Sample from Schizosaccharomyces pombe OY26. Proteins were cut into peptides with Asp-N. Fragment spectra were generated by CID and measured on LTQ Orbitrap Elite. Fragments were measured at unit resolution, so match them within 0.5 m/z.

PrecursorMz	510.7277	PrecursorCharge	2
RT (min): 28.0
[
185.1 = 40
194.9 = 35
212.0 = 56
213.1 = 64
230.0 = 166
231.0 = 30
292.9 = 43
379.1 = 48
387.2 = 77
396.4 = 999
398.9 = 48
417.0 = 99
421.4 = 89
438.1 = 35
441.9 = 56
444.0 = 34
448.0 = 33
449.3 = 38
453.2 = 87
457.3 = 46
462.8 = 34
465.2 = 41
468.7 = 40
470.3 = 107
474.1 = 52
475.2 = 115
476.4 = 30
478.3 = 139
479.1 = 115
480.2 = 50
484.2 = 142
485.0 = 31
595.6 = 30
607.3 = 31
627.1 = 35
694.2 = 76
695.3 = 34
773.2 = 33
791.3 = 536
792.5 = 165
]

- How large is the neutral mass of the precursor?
  Result 1019.441 Da; calc: (m/z − 1.00728) × 2.

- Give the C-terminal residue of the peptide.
  Lysine, i.e. K.

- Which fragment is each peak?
  478.3	y4+
607.3	y5+ +E
694.2	y6+ +S
791.3	y7+ +P
396.4	y7++
453.2	y8++ +N
230.0	b2+ +DN
773.2	y7-H2O+
212.0	b2-H2O+
213.1	b2-NH3+
627.1	b6-NH3+
695.3	y6+ iso1

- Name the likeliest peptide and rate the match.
  1. DNPSETTEK [0.99]

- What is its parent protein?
  Actin cytoskeleton-regulatory complex protein pan1 (pan1, Q10172), residues 947 to 955.

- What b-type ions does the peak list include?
  b2.

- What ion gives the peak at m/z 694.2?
  The ion observed at m/z 694.2 is y6+. It represents the last 6 residues (SETTEK), charge 1+.

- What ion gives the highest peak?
  Peak at m/z 396.4, assigned y7++: the last 7 residues (PSETTEK), charge 2+.